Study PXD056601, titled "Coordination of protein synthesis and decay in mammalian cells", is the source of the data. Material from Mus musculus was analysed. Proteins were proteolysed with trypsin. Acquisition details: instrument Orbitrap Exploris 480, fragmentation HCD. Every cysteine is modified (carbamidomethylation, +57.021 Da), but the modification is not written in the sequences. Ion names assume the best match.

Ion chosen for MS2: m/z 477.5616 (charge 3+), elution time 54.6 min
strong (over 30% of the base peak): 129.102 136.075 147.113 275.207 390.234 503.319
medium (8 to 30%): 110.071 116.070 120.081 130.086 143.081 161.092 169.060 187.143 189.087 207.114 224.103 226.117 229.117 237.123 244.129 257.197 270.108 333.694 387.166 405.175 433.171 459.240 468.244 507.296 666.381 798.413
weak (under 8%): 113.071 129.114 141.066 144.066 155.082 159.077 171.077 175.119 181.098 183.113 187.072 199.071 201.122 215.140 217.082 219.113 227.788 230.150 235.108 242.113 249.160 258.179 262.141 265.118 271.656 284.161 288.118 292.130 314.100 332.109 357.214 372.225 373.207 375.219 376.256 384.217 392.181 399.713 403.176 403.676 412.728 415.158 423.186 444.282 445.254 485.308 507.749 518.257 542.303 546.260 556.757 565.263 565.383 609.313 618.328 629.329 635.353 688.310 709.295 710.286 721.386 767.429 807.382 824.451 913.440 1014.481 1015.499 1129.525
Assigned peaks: 129.102 [y_1-H2O], 130.086 [y_1-NH3], 136.075 [immonium Y], 147.113 [y_1], 161.092 [a_2], 171.077 [b_2-H2O], 189.087 [b_2], 257.197 [y_2-H2O], 258.179 [y_2-NH3], 275.207 [y_2], 284.161 [b_3-H2O], 314.100 [int(DTD-H2O)], 332.109 [int(DTD)], 376.256 [y_3], 399.713 [y_6++], 507.296 [y_4], 507.749 [y_8++], 556.757 [y_9-NH3++], 565.263 [y_9++], 618.328 [y_5-NH3], 635.353 [y_5], 798.413 [y_6], 913.440 [y_7], 1014.481 [y_8], 1129.525 [y_9]
Peptide call: STLDTDYQMTKK (highly likely)
Modifications: none | Theoretical neutral mass: 1429.6759 Da | Mass error: -9.0 ppm | Explained intensity: 41% | Bond coverage: 10 of 11 | Source protein: Adenosine deaminase (Ada, P03958) | Location: 302-313 | Protein's organism: Mus musculus | Neutral mass: 1429.663 Da | Order taken from the database: S1-T2